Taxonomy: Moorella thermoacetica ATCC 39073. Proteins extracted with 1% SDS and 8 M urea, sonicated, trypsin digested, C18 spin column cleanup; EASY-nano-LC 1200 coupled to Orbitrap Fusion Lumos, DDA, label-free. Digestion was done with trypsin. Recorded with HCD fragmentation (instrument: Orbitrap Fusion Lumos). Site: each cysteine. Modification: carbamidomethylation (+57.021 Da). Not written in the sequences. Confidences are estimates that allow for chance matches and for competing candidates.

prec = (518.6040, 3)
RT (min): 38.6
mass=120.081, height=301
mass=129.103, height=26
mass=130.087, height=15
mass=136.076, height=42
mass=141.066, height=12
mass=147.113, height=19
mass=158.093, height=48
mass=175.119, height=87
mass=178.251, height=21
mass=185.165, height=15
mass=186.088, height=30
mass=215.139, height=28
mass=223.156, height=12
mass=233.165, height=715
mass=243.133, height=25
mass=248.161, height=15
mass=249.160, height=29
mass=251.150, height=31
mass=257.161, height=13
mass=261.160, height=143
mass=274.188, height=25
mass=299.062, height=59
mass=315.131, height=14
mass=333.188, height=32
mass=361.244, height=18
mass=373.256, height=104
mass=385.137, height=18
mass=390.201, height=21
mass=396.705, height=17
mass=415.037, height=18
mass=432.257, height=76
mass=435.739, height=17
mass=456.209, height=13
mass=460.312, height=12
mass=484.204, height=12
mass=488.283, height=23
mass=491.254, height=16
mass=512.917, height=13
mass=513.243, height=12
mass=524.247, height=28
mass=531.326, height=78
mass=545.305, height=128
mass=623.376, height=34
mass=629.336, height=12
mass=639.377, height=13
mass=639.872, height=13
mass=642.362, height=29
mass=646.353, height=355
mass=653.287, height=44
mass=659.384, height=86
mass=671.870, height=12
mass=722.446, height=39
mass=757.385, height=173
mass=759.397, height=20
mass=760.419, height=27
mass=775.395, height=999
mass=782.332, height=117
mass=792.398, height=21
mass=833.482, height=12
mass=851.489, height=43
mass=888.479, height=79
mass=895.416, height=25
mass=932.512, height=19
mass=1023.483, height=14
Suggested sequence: HLSGEEEIQVVSAR
Probability correct: 99%
Mods: none | Elemental formula: C65H108N20O24 | Calculated mass: 1552.7845 Da | Mass error: +3.6 ppm | Bond coverage: 9 of 13 | Measured neutral mass: 1552.790 Da
Annotated peaks: y1-NH3 = 158.093; y1 = 175.119; a2 = 223.156; b2 = 251.150; y5-H2O 2+ = 257.161; y3 = 333.188; y4 = 432.257; b5 = 524.247; y5 = 531.326; y6-NH3 = 642.362; b6 = 653.287; y6 = 659.384; b7 = 782.332; b8 = 895.416; b9 = 1023.483